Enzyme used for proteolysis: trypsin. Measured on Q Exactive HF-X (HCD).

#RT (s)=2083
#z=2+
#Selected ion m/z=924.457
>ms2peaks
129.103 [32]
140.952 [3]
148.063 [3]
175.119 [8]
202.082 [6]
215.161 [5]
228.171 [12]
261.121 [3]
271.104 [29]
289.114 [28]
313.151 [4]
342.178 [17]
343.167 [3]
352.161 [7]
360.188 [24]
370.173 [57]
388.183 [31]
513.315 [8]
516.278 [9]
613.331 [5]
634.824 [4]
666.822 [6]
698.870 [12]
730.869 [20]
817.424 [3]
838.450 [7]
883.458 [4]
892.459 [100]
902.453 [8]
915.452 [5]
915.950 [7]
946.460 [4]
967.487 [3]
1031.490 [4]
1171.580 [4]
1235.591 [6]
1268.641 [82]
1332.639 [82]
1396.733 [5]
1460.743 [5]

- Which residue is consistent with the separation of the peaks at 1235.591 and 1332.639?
  Measured gap 97.048 versus residue mass 97.053: a match to proline (P).

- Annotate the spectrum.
  y1 +R (175.119) | y4 +PLQ (513.315) | y8 (902.453) | y9 +E (1031.490) | y11 +GF (1235.591) | y12 +P (1332.639) | y12^2 (666.822) | y13 +K (1460.743) | y13^2 (730.869) | b3 +SGG (202.082) | b4 +S (289.114) | b5 +V (388.183) | b6 +K (516.278) | b7 +P (613.331) | b9 +GF (817.424) | b10 +E (946.460) | y8-64 (838.450) | y11-64 (1171.580) | y12-64 (1268.641) | y12-64^2 (634.824) | y13-64 (1396.733) | y13-64^2 (698.870) | b4-18 (271.104) | b5-18 (370.173) | a4 (261.121) | a5 (360.188) | p-64^2 (892.459) | p-18^2 (915.452) | p-17^2 (915.950) | VK internal (228.171)

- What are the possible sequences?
    SGGSVKPGFEGGQM[+15.9949]PLQR: 0.99

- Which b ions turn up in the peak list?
  b3, b4, b5, b6, b7, b9 and b10.

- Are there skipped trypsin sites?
  Count: 0.

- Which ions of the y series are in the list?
  y1, y4, y8, y9, y11, y12 and y13.